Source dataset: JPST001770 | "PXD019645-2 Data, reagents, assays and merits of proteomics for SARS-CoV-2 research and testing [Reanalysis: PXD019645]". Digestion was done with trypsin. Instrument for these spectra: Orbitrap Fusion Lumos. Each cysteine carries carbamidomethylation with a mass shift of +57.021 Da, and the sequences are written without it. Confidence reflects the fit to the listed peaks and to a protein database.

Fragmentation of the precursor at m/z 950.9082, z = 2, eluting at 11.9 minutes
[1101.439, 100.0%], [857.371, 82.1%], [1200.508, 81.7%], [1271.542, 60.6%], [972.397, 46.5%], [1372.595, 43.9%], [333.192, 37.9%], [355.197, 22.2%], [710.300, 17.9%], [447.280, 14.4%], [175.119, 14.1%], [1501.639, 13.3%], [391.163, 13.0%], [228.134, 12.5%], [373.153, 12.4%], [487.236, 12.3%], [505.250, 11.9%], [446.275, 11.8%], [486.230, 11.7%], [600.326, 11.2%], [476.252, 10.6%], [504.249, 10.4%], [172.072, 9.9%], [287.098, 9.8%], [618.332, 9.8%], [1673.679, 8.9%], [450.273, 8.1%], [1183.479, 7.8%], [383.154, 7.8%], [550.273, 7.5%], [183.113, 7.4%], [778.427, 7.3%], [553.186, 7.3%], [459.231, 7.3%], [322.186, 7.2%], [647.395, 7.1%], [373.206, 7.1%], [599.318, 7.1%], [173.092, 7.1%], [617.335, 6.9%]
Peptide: LNGDETAVEDFCNNFR
Posterior probability: 99%
PTMs: only the fixed ones
Monoisotopic mass: 1899.8057 Da
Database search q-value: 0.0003
Residues whose order the peaks leave open: L1-N2, G3-D4
Ions assigned: int NG 172.072; int TA 173.092; y1 175.119; b2 228.134; int NGD 287.098; y2 322.186; b4-NH3 383.154; y4 550.273; y5 710.300; y6 857.371; y7 972.397; y8 1101.439; y9-NH3 1183.479; y9 1200.508; y10 1271.542; y11 1372.595; y12 1501.639; y14 1673.679